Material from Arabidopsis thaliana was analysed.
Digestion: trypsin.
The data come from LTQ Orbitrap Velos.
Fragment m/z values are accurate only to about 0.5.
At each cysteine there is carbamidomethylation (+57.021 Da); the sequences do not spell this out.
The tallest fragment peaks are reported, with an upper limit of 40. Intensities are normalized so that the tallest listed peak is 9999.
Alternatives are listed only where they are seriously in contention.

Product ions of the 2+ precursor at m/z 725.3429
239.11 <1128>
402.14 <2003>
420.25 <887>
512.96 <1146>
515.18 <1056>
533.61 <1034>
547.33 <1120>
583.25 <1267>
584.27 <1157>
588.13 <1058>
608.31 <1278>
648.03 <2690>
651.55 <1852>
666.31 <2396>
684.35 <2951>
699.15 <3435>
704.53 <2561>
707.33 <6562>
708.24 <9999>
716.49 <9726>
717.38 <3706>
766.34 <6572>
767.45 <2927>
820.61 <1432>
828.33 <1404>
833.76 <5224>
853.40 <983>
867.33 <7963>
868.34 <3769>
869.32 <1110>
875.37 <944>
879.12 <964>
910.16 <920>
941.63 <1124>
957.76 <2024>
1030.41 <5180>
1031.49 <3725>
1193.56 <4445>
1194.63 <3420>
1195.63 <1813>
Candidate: [Acetyl]-LTYYTPEYETK [medium, 80%]
Neutral mass: 1448.671 Da
Matched peaks: 716.49 parent-H2O++, 867.33 y7, 766.34 y6, 1030.41 y8, 1193.56 y9, 868.34 y7 iso1, 1031.49 y8 iso1, 1194.63 y9 iso1, 684.35 b5, 767.45 y6 iso1, 648.03 y10++, 666.31 b5-H2O, 402.14 b3-H2O, 583.25 b4, 239.11 b2-H2O, 420.25 b3